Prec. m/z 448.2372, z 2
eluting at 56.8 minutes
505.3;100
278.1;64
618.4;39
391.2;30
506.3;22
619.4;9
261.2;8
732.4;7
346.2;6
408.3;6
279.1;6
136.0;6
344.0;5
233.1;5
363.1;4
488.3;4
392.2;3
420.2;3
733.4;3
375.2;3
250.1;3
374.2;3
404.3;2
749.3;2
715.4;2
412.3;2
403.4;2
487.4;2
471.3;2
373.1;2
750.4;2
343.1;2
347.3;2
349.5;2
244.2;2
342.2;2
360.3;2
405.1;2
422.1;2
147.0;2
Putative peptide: YNIPFNK (confidence 99%)
PTMs: none | Elemental formula: C43H62N10O11 | Error: -0.1 ppm | Share of listed intensity explained: 79% | Observed mass: 894.460 Da | Specificity: one end was not made by the enzyme | Order taken from the database: Y1-N2, F5-N6
What each peak is:
a2+	250.1
y2+ or b2-NH3+	261.2
b2+	278.1
b3-NH3+	374.2
b3+	391.2
b3+ isotope	392.2
y3+	408.3
b4-NH3+	471.3
y4-H2O+	487.4
y4+	505.3
y4+ isotope	506.3
y5+	618.4
y5+ isotope	619.4
y6-NH3+	715.4
b6+	749.3

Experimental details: Species listed for the study: Mesomycoplasma hyopneumoniae 232 and Mycoplasma feriruminatoris. Experimental condition: strain: 232; material: cells; medium: Hayflick medium without glucose with 0.5% sodium pyruvate; time: 48 h growth. The proteins were cleaved with trypsin. The measurements used LTQ Orbitrap Velos as the mass spectrometer and CID for fragmentation. Low-resolution MS/MS; allow 0.5 m/z on fragment masses.